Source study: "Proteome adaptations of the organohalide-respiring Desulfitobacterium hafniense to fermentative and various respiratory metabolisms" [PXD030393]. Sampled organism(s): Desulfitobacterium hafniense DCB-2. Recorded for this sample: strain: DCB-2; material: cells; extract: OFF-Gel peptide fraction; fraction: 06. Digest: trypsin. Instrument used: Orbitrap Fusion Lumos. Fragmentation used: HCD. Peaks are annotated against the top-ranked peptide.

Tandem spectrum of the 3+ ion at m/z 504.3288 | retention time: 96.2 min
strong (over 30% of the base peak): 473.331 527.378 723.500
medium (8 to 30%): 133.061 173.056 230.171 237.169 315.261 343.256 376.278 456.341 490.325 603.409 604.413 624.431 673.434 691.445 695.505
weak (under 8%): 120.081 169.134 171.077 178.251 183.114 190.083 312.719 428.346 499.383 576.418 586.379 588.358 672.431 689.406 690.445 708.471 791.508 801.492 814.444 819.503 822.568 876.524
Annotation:
376.278	y1 +K[+229.1629]
473.331	y2 +P
237.169	y2++
588.358	y3 +D
689.406	y4 +T
343.256	b1 +[+229.1629]-L
456.341	b2 +L
527.378	b3 +A
624.431	b4 +P
723.500	b5 +V
822.568	b6 +V
315.261	a1
428.346	a2
499.383	a3
695.505	a5
230.171	tag ion
Interpretation: [+229.1629]-LLAPVVTDPK[+229.1629]
Est. probability: 75%
Close rivals: [+229.1629]-LIAPVVTDPK[+229.1629] 20%
The I/L forms fit the peaks equally well.
Neutral mass: 1509.965 Da